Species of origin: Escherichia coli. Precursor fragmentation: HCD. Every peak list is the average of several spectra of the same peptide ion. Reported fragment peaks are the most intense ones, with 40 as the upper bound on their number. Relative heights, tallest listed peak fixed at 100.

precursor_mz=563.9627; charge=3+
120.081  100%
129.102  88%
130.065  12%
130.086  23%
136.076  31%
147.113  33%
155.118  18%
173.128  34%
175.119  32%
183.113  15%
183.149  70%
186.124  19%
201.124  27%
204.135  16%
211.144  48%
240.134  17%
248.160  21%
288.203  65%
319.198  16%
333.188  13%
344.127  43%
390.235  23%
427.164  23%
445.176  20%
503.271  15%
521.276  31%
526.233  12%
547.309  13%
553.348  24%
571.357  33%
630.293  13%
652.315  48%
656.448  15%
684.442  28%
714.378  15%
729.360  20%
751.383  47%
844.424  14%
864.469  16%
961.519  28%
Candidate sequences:
- GKPMDTVPLVMMAATK: 55%
- KGPMDTVPLVMMAATK: 30%
Fragment ions, assuming the first: [(129.10, "y1-H2O"), (130.09, "y1-NH3"), (147.11, "y1"), (186.12, "b2"), (248.16, "y2"), (319.20, "y3"), (344.13, "internal-PMD"), (390.24, "y4"), (445.18, "internal-PMDT"), (521.28, "y5"), (630.29, "b6"), (652.32, "y6"), (729.36, "b7"), (751.38, "y7"), (864.47, "y8"), (961.52, "y9")]